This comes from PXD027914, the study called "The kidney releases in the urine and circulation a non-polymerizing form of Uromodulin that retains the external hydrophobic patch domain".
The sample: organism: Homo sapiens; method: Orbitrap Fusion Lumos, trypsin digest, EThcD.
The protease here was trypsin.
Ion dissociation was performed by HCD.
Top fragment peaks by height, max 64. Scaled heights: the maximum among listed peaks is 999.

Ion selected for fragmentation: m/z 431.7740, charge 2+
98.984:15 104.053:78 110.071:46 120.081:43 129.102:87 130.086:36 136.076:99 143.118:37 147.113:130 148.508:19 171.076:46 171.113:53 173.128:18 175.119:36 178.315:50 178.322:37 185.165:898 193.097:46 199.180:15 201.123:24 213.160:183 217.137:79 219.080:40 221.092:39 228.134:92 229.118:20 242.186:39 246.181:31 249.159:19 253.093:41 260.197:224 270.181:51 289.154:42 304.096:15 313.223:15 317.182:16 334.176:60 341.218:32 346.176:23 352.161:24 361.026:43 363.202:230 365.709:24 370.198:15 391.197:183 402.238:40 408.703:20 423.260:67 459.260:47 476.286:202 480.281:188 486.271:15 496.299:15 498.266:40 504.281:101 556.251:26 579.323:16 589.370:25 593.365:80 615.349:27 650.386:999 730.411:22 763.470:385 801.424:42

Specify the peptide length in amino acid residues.
The peptide has 8 residues.

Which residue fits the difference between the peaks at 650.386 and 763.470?
Delta = 113.084; match: leucine or isoleucine (L/I) (residue mass 113.084).

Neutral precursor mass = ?
In daltons, 861.533, from (m/z − 1.00728) × 2.

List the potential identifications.
VLGLGYLK - 99%

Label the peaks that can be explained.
[(129.102, "y1-H2O"), (130.086, "y1-NH3"), (136.076, "immonium Y"), (143.118, "LG-CO internal"), (147.113, "y1"), (171.113, "LG internal"), (185.165, "a2"), (193.097, "GY-CO internal"), (213.160, "b2"), (221.092, "GY internal"), (228.134, "GLG internal"), (242.186, "a3"), (260.197, "y2"), (270.181, "b3"), (317.182, "y6-NH3(2+)"), (334.176, "LGY internal"), (341.218, "LGLG internal"), (391.197, "GLGY internal"), (423.260, "y3"), (480.281, "y4"), (593.365, "y5"), (650.386, "y6"), (763.470, "y7")]

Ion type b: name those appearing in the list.
b2 and b3.

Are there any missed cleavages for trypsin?
Missed cleavages: none.

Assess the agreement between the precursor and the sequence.
With a calculated m/z of 431.7735, the error comes to +1.2 ppm.

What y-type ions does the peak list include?
y1, y2, y3, y4, y5, y6 and y7.